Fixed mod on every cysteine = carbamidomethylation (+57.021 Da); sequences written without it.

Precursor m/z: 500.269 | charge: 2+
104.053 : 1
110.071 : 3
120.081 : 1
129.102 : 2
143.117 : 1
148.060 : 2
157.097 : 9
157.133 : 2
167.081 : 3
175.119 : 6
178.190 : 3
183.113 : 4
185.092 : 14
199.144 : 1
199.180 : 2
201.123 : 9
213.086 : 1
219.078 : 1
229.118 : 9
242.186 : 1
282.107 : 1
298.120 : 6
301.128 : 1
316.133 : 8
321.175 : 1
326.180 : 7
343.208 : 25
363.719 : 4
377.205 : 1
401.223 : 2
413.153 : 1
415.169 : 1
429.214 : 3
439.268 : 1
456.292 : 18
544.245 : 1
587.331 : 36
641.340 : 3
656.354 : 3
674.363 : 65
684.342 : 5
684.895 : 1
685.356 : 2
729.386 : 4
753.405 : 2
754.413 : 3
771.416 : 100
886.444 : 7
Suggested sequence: IDPSMLPAR, confident
Modifications: none
Elemental formula: C43H74N12O13S
Theoretical neutral mass: 998.5219 Da
Backbone bonds with an ion: 7 of 8
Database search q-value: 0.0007
Observed mass: 998.523 Da
Annotation: 104.05 [imm. M], 157.10 [int(PS-CO)], 167.08 [int(PS-H2O)], 175.12 [y1], 185.09 [int(PS)], 201.12 [a2], 213.09 [int(DP)], 219.08 [int(SM)], 229.12 [b2], 298.12 [int(PSM-H2O)], 316.13 [int(PSM)], 326.18 [y3-NH3], 343.21 [y3], 377.21 [y7-H2O²⁺], 429.21 [int(PSML)], 439.27 [y4-NH3], 456.29 [y4], 544.25 [b5], 587.33 [y5], 656.35 [y6-H2O], 674.36 [y6], 753.41 [y7-H2O], 771.42 [y7], 886.44 [y8]

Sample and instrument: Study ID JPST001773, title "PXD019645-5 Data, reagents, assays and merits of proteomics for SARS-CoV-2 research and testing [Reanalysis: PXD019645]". Cleavage enzyme: trypsin. The mass spectrometer used for acquisition was Orbitrap Fusion Lumos.